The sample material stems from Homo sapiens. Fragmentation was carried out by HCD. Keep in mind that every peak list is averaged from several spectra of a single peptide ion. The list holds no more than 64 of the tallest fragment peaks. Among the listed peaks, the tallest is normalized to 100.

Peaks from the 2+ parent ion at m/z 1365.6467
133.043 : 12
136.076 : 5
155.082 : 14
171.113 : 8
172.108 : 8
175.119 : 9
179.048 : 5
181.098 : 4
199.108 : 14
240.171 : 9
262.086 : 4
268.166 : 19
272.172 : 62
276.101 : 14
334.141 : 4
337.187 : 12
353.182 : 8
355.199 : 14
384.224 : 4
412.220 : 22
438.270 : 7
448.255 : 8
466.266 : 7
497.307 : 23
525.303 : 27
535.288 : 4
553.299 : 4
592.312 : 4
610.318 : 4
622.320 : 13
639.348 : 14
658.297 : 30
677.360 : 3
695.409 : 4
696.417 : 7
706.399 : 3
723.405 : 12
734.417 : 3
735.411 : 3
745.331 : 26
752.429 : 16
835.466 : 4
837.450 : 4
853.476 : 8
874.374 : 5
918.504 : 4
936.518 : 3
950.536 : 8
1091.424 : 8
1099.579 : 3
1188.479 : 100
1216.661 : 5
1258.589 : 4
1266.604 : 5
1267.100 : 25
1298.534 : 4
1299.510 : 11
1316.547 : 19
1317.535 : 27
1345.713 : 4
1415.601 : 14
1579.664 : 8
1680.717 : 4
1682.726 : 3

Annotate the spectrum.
[(175.119, "y1"), (272.172, "y2"), (658.297, "y5"), (745.331, "y6"), (874.374, "y7"), (1091.424, "y9"), (1188.479, "y10"), (1316.547, "y11"), (1415.601, "y12"), (1266.604, "y23^2+"), (199.108, "b2"), (353.182, "b4"), (466.266, "b5"), (553.299, "b6"), (610.318, "b7"), (723.405, "b8"), (837.450, "b9"), (950.536, "b10"), (1298.534, "y11-H2O"), (1299.510, "y11-NH3"), (181.098, "b2-H2O"), (448.255, "b5-H2O"), (535.288, "b6-H2O"), (592.312, "b7-H2O"), (171.113, "a2"), (268.166, "a3"), (438.270, "a5"), (525.303, "a6"), (695.409, "a8"), (155.082, "int. PG"), (355.199, "int. PGLS"), (412.220, "int. PGLSG"), (133.043, "imm(C(cam))"), (136.076, "imm(Y)"), (1317.535, "y11 isotope")]

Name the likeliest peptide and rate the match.
PTPGLSGINLTTYVQPGC[Carbamidomethyl]ESPC[Carbamidomethyl]EPR
Confidence in the match: near certain
Not ruled out: none found

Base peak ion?
Ion y10 is the peak at m/z 1188.479: the last 10 residues (PGCESPCEPR), charge 1+.

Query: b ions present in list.
b2, b4, b5, b6, b7, b8, b9 and b10.

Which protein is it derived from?
Keratin-associated protein 3-1 (KRTAP3-1, Q9BYR8), residues 73 to 97.

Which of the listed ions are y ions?
y1, y2, y5, y6, y7, y9, y10, y11, y12 and y23.